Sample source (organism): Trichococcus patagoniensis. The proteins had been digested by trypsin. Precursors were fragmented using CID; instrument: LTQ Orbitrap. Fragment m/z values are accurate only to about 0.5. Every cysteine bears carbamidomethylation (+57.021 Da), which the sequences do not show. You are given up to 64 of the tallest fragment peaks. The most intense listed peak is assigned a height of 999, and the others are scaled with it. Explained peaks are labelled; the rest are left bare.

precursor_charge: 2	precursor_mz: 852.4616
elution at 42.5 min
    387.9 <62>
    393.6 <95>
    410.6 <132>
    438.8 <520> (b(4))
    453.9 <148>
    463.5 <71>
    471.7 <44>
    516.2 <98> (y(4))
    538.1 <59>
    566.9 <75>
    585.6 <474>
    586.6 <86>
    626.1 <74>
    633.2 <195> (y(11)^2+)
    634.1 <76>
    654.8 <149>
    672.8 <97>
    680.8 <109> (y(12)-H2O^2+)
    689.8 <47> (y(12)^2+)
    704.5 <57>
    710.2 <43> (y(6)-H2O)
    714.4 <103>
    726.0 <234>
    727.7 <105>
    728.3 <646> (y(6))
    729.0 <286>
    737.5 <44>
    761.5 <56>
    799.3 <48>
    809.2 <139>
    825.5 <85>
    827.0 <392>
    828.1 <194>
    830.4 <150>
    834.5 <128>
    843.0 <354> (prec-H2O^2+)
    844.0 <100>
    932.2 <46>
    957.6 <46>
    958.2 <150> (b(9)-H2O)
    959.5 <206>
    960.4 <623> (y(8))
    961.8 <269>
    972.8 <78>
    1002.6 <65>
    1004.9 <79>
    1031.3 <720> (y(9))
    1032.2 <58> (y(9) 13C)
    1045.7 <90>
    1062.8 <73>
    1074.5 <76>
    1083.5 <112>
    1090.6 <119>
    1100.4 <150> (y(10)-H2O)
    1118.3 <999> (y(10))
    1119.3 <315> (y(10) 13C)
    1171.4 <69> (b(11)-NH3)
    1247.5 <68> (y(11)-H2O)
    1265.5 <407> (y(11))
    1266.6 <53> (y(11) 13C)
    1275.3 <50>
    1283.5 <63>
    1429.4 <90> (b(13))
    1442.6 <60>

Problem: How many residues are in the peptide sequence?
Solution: The peptide has 15 residues.

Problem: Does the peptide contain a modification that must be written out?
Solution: Yes, the peptide has cyclisation to pyroglutamate on the N-terminus.

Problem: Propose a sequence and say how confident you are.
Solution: (pyro)-QTLLFSATMPDQIKK
Probability correct: 99%

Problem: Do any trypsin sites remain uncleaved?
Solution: The missed-cleavage count is 1, with no cut after K14.